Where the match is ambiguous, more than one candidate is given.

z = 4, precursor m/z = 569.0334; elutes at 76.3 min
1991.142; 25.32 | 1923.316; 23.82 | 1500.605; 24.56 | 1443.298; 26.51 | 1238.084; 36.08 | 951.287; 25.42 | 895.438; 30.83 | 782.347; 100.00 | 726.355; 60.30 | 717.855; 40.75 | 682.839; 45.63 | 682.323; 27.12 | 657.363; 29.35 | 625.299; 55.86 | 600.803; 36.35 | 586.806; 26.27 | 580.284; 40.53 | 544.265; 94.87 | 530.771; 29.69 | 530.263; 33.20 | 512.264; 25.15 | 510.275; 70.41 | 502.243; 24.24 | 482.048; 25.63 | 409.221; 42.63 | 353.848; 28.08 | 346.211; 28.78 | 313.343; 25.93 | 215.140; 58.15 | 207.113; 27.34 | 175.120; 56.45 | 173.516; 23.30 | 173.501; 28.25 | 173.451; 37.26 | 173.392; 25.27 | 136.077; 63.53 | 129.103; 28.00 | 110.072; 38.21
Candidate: K[+58.0055]RHEM[+15.9949]PPHIYAITDTAYR (40%); other (60%)
Fragment ions: 110.072 [imm H], 136.077 [imm Y], 175.120 [y1], 409.221 [y3], 510.275 [y4], 544.265 [b8++], 600.803 [b9++], 625.299 [y5], 717.855 [b11++], 726.355 [y6]

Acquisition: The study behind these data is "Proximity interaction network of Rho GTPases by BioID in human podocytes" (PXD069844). The sample was prepared from Homo sapiens. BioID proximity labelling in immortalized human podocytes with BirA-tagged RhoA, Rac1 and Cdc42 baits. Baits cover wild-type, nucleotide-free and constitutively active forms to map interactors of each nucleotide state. Sample details: material: immortalized podocytes, streptavidin pulldown; treatment: BioID bait Cdc42; genotype: nucleotide-free mutant. Protease for the digest: trypsin. The instrument was Orbitrap Fusion.